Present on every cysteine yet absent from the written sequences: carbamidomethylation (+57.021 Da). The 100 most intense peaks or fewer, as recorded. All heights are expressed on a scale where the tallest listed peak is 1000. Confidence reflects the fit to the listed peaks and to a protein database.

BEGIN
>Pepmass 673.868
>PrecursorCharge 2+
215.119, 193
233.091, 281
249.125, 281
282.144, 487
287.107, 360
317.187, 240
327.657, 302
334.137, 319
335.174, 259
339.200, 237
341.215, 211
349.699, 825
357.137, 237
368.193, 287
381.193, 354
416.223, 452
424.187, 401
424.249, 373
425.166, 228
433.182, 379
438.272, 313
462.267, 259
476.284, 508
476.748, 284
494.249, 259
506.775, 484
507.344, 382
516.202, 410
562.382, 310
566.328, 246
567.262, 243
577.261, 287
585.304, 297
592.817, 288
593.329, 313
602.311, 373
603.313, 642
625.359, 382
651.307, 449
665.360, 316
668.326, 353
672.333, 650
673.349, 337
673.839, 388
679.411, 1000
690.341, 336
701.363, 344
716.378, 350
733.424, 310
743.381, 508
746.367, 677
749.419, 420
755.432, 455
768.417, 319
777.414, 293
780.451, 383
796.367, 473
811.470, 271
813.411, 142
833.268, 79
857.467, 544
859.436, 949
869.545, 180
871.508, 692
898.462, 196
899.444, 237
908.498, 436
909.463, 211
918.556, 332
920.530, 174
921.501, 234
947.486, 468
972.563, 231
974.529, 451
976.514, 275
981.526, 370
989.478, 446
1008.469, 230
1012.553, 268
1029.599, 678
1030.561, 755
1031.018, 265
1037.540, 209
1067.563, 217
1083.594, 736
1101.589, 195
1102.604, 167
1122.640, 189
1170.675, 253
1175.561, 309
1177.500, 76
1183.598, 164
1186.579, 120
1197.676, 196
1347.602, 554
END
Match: INLPIQTYSALN
ID confidence: 98%
Formula: C61H99N15O19
Calculated monoisotopic mass: 1345.7242 Da
Cleavages seen: 7 of 11
Protein match: Desmin (DES, P17661)
Location: 416-427
Ions assigned:
317.187  y3
668.326  y6
796.367  y7
909.463  y8
341.215  b3
438.272  b4
679.411  b6
780.451  b7
1030.561  b9
1101.589  b10
651.307  y6-17
989.478  y9-17
1012.553  b9-18
1083.594  b10-18
665.360  parent-17^2

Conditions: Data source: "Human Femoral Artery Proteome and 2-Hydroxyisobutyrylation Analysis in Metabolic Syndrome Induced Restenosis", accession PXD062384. In terms of species, the sample is from Homo sapiens. The study examines how metabolic syndrome relates to restenosis after stenting in peripheral arterial disease, profiling the proteome and lysine 2-hydroxyisobutyrylation (Khib) in human femoral artery tissue. Whole-proteome and Khib-modified peptide analyses were performed on restenotic vessels from patients with and without metabolic syndrome. Digestion: trypsin. Measured on timsTOF Pro. Fragment peaks have been charge-reduced to 1+ wherever their charge could be determined.